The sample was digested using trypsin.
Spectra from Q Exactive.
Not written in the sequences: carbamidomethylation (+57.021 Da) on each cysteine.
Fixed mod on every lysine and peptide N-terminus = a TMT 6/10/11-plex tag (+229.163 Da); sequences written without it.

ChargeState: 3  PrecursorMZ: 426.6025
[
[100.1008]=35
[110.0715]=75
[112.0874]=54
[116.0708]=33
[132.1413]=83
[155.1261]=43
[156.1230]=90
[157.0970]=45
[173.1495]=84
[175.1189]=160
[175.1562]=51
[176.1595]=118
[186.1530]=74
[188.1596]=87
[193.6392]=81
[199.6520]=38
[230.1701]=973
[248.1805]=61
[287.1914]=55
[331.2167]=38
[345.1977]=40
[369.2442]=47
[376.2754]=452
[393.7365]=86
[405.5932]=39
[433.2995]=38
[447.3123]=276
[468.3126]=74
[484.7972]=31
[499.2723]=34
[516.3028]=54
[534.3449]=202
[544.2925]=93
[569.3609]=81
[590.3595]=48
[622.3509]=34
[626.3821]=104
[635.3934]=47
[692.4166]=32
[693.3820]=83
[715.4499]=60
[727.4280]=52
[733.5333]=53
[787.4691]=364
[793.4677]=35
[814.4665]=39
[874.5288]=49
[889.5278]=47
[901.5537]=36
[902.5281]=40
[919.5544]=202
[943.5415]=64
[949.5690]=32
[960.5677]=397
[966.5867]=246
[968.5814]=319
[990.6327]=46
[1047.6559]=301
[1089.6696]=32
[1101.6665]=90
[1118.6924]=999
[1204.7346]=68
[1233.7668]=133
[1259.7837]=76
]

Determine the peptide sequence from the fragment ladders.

The 3+ precursor at m/z 426.6025 corresponds to a neutral mass of 1276.786 Da.

y ions read from the C-terminal end; the starting point is water plus a proton (19.018):
y1 376.2754: +357.2576 = K(+229.16)
y2 447.3123: +71.0369 = A
y3 534.3449: +87.0326 = S
y4 635.3934: +101.0485 = T
y5 692.4166: +57.0232 = G
y6 793.4677: +101.0511 = T
MH+ exceeds the last y ion by 484.33, corresponding to possibly R + V, after taking off the terminal +229.16 (order not shown)

These singly charged ions give only part of the sequence: {484.33}TGTSAK.

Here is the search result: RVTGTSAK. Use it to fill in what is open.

- [+229.1629]-RV: calculated 484.332, observed 484.33
Its calculated mass is 1276.787 Da, and the precursor gives 1276.786.

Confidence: secure, 99%
Explained peaks: 112.0874 (immonium R-NH3) | 193.6392 (b1^2) | 230.1701 (tag ion) | 376.2754 (y1) | 447.3123 (y2) | 468.3126 (b2-NH3) | 534.3449 (y3) | 569.3609 (b3-NH3) | 626.3821 (b4-NH3) | 635.3934 (y4) | 692.4166 (y5) | 727.4280 (b5-NH3) | 793.4677 (y6) | 814.4665 (b6-NH3) | 874.5288 (y7-H2O) | 902.5281 (b7)